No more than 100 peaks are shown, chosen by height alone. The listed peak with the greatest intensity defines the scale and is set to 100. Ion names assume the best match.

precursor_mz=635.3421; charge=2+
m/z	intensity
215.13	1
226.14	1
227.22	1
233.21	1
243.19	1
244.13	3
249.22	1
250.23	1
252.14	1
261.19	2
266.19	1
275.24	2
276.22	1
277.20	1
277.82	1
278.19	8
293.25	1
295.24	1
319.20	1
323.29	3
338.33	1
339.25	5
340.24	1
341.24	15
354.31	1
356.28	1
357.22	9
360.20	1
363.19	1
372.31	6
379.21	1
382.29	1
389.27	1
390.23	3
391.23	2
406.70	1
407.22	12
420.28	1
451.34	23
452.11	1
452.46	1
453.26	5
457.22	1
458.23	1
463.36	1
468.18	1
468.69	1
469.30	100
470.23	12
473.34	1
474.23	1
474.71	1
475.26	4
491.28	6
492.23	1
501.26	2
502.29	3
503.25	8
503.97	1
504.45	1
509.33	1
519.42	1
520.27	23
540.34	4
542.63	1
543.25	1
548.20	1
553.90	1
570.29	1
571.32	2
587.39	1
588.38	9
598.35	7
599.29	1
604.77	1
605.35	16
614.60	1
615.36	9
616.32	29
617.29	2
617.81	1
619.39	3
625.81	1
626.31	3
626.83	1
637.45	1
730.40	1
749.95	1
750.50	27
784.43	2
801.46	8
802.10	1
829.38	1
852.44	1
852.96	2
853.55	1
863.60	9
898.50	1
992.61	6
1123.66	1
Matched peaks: 372.31 = y4, 469.30 = y5, 540.34 = y6, 750.50 = y8, 863.60 = y9, 992.61 = y10, 278.19 = b2, 407.22 = b3, 520.27 = b4, 801.46 = b7, 451.34 = y5-H2O, 619.39 = y7-H2O, 261.19 = b2-NH3, 390.23 = b3-NH3, 502.29 = b4-H2O, 503.25 = b4-NH3, 615.36 = b5-H2O, 616.32 = b5-NH3, 784.43 = b7-NH3, 605.35 = a5, 626.31 = parent-H2O²⁺, 470.23 = y5+i, 617.29 = b5-NH3+i
Putative peptide: YNELLPAPPGAK [99%]
PTMs: none; Error: -5.4 ppm; Bonds covered: 6 of 11; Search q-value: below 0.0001; Protein: DUF6815 domain-containing protein (AB1Y20_002247, A0AB34J8L2); Location: 66-77; Organism: Prymnesium parvum; Order not fixed by the main ion series: Y1-N2, L5-P6, P9-K12

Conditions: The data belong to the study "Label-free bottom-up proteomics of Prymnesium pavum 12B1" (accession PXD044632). The sample was taken from Prymnesium parvum. The sample: strain: 12B1; material: lyophilized cell pellet; extract: tryptic peptides (urea/SDS lysate). Peptides were produced with trypsin as the protease. Precursors were fragmented using CID; instrument: Orbitrap Fusion. Expect fragment mass errors of up to 0.5 m/z.